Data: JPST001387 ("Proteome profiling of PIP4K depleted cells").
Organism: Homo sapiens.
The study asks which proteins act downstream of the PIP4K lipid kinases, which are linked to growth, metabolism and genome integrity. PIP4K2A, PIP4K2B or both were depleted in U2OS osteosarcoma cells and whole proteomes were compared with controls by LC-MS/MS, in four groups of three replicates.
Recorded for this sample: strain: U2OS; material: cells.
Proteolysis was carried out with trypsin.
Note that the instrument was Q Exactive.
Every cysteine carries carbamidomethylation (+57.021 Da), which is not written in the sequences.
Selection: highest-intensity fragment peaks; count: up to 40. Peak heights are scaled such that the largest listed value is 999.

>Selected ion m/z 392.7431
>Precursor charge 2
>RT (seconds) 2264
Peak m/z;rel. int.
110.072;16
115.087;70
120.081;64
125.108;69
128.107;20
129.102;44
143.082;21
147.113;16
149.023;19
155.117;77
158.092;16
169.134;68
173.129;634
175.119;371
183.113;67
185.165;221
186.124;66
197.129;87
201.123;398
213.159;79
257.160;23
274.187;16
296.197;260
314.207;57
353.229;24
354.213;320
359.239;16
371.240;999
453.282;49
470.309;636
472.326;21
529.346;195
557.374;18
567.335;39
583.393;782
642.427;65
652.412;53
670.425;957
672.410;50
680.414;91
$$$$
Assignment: NKKAAPR [65%]
Fragment ions: 175.119 (y1), 670.425 (y6), 371.240 (b3), 257.160 (b5^2), 158.092 (y1-NH3), 353.229 (b3-H2O), 354.213 (b3-NH3)
Likely interfering peptide: AAIGLLAR, charge 2, m/z 392.76; its peaks: 143.082 (b2), 359.239 (y3), 472.326 (y4), 529.346 (y5), 642.427 (y6)